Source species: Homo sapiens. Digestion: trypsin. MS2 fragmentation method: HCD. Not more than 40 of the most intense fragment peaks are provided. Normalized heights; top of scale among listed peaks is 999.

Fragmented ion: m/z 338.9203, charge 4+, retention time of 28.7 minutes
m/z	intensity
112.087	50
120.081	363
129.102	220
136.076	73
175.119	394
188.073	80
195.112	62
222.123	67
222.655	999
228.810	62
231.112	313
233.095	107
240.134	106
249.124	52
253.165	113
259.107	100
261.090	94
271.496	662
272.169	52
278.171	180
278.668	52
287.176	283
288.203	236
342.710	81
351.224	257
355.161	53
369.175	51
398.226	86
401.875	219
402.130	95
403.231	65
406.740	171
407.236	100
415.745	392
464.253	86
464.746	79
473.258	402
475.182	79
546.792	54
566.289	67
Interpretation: MEFDEKELRR, more likely than not; or MEFN(+0.98)EKELRR, less likely
Neutral mass: 1351.652 Da
Peak labels (top candidate): 112.087 (immonium R-NH3), 120.081 (immonium F), 175.119 (y1), 222.655 (y3^2), 233.095 (a2), 261.090 (b2), 278.171 (y4-H2O^2), 287.176 (y4^2), 342.710 (y5-NH3^2), 351.224 (y5^2), 406.740 (y6-H2O^2), 407.236 (y6-NH3^2), 415.745 (y6^2), 464.253 (y7-H2O^2), 464.746 (y7-NH3^2), 473.258 (y7^2), 546.792 (y8^2)